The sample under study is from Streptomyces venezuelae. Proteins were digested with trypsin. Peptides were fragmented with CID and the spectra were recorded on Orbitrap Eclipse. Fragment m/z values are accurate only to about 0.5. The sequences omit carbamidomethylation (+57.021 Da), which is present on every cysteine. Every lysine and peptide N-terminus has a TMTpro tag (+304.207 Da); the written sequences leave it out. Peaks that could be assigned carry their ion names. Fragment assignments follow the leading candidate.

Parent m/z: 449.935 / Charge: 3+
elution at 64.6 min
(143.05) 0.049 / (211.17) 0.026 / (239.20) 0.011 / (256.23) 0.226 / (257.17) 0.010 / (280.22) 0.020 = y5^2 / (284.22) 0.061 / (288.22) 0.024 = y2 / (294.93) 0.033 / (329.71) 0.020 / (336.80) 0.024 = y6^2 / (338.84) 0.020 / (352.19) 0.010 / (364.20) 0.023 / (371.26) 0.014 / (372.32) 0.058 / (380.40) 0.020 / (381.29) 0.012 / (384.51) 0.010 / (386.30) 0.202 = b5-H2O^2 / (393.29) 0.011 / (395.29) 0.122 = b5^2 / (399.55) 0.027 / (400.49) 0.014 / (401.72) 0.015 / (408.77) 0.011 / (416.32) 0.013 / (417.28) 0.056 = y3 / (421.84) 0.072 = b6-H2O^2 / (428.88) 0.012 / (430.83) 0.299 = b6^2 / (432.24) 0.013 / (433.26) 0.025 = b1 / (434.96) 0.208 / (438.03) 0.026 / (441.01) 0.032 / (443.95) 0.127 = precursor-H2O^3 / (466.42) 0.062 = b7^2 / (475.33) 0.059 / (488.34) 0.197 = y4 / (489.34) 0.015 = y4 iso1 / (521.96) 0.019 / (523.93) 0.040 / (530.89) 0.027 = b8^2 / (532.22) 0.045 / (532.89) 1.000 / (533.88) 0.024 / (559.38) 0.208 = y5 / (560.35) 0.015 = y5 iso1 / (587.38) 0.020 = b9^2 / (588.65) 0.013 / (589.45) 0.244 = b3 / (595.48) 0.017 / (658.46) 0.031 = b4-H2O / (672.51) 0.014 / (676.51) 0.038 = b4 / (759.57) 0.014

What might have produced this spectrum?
{"QVGSLAAELR": "99%"}

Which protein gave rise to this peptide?
Acetoacetate--CoA ligase (DEJ50_28370, A0A5P2DAE3), residues 133 to 142; the same sequence is also encoded elsewhere (other genes: 2).